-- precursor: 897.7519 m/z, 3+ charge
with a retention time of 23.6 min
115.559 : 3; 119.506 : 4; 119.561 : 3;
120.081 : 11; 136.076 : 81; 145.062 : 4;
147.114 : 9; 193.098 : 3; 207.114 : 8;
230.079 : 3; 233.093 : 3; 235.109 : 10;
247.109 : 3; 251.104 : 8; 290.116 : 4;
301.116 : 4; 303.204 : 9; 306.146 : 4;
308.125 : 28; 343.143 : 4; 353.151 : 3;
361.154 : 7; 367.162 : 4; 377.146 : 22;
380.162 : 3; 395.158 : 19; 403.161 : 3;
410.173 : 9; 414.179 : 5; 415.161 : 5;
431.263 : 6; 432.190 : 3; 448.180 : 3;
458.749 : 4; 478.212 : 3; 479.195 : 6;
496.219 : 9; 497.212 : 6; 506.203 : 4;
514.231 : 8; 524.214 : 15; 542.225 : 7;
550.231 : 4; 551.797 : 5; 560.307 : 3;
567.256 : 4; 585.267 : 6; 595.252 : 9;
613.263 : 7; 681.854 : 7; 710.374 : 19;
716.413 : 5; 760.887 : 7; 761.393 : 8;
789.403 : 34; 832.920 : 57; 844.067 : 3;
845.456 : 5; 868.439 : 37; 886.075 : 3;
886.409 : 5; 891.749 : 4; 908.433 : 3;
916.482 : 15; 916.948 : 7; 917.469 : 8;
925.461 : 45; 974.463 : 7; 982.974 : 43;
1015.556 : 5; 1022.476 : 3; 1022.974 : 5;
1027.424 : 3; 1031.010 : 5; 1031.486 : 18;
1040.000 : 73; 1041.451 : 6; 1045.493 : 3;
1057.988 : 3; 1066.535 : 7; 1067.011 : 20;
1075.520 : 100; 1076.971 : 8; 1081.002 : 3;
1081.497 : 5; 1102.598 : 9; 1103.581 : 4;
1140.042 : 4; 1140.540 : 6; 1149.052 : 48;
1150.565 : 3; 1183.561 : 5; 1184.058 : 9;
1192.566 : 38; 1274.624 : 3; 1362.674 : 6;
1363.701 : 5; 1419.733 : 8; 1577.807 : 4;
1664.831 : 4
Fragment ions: {"imm(F)": 120.081, "imm(Y)": 136.076, "b2": 145.062, "y1": 147.114, "internal SF-CO": 207.114, "internal ND": 230.079, "internal YS-H2O": 233.093, "internal SF": 235.109, "internal YS": 251.104, "b3-H2O": 290.116, "internal AND": 301.116, "y3": 303.204, "internal SFA": 306.146, "b3": 308.125, "a4": 367.162, "b4-H2O": 377.146, "b4": 395.158, "internal ANDN": 415.161, "y4": 431.263, "y8 2+": 458.749, "a5": 514.231, "b5-H2O": 524.214, "b5": 542.225, "y10 2+": 551.797, "y5": 560.307, "a6": 585.267, "b6-H2O": 595.252, "b6": 613.263, "y12 2+": 681.854, "y13 2+": 710.374, "y6": 716.413, "y14 2+": 760.887, "y14 2+ iso1": 761.393, "y15 2+": 789.403, "y16 2+": 832.920, "y7": 845.456, "y17 2+": 868.439, "p-H2O 3+": 891.749, "y8": 916.482, "y18-NH3 2+": 916.948, "y18 2+": 925.461, "y19-NH3 2+": 974.463, "y19 2+": 982.974, "y9": 1015.556, "b10": 1027.424, "y20-NH3 2+": 1031.486, "y20 2+": 1040.000, "y21-NH3 2+": 1067.011, "y21 2+": 1075.520, "y10": 1102.598, "y22-H2O 2+": 1140.042, "y22-NH3 2+": 1140.540, "y22 2+": 1149.052, "y23-H2O 2+": 1183.561, "y23-NH3 2+": 1184.058, "y23 2+": 1192.566, "y13": 1419.733, "y15": 1577.807, "y16": 1664.831}
Plausible peptides:
1. SGYSFANDNASGTGPYSVAEREQGVK (0.99)
Elemental formula: C114H171N33O43
Error: +4.8 ppm
Matched intensity: 84%
Bonds covered: 22 of 25
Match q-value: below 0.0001
From protein: Oligopeptide/dipeptide ABC transporter, periplasmic oligopeptide/dipeptide-binding protein (DVU_0169, Q72FP4)
Observed mass: 2690.234 Da

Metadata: Organisms in this study: Nitratidesulfovibrio vulgaris str. Hildenborough and Methanococcus maripaludis S2. Sample details: material: whole cells; medium: CCMA medium, anaerobic, 37 °C; time: stationary phase. Digested with trypsin. Spectra from Orbitrap Exploris 480, fragmentation method HCD.